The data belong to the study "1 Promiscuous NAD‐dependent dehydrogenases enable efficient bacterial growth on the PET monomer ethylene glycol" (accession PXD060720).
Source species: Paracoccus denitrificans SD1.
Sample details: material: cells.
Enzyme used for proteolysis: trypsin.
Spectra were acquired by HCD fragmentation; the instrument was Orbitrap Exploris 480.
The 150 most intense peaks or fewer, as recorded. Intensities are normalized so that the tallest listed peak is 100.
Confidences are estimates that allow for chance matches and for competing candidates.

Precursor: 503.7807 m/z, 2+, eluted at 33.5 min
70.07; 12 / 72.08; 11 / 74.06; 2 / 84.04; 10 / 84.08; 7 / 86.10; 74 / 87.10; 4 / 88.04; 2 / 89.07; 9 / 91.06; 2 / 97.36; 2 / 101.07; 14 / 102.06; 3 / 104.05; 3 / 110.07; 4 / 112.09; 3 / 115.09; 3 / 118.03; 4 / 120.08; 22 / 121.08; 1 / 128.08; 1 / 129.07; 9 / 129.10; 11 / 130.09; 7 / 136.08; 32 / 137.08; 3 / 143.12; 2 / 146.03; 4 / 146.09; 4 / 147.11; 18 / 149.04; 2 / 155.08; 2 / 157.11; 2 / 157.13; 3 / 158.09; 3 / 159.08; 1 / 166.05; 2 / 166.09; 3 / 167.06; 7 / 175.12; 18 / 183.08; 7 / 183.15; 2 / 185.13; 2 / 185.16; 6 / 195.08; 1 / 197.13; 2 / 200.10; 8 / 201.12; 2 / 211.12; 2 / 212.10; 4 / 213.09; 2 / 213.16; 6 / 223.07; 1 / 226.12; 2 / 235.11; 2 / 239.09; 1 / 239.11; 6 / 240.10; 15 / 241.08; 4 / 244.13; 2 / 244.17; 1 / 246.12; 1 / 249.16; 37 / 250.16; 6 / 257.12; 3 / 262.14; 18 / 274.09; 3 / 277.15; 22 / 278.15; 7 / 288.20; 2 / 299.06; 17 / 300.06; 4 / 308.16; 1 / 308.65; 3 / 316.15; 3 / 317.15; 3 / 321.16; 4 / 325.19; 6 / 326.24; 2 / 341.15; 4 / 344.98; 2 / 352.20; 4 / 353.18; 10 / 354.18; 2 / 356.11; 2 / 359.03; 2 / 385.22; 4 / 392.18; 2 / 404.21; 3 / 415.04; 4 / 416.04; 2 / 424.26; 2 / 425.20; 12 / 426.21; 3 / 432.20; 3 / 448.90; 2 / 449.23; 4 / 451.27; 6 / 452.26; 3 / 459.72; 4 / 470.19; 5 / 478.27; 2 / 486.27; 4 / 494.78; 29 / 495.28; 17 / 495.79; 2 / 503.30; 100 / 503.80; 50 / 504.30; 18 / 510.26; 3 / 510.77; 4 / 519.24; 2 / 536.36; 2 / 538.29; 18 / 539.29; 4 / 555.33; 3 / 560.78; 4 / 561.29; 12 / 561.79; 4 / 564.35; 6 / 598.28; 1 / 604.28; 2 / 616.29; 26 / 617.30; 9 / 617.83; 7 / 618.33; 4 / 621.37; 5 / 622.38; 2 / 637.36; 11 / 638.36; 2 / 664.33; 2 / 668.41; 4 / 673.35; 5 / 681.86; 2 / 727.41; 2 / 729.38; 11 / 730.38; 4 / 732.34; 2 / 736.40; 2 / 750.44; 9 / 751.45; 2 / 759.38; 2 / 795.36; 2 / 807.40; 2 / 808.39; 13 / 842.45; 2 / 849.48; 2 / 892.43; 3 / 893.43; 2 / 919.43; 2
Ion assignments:
86.10 imm. L/I
249.16 internal LY-CO
136.08 imm. Y
494.78 precursor-H2O^2
277.15 internal LY
147.11 y1
538.29 y4
262.14 y2
495.28 precursor-H2O^2 iso1
240.10 b2-NH3
101.07 a1
425.20 y3
129.10 y1-H2O
72.08 imm. V
637.36 y5
84.04 imm. Q-NH3
353.18 b3-NH3
750.44 y6
130.09 y1-NH3
84.08 imm. K-NH3
451.27 b4-H2O
239.11 b2-H2O
213.16 internal IV
185.16 internal IV-CO
564.35 b5-H2O
250.16 internal LY-CO iso1
539.29 y4 iso1
352.20 b3-H2O
87.10 imm. L/I iso1
137.08 imm. Y iso1
257.12 b2
426.21 y3 iso1
638.36 y5 iso1
244.13 y2-H2O
842.45 b7-H2O
326.24 internal IVL
392.18 internal LYD
88.04 imm. D
495.79 precursor-H2O^2 iso2
727.41 b6-H2O
354.18 b3-NH3 iso1
Sequences that fit: {"QQIVLYDK": "99%"}
Calculated mass: 1005.5495 Da | Share of listed intensity explained: 43% | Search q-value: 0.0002 | Source protein: Nodulation protein E (Pden_1243, A1B1F4) | Residues: 111-118 | Taxon: Paracoccus denitrificans
Another precursor seems to contribute: RLDAVIYR (2+), giving y1 175.12, b3 385.22, b5 555.33, y5 621.37, b6 668.41, y6 736.40, y7 849.48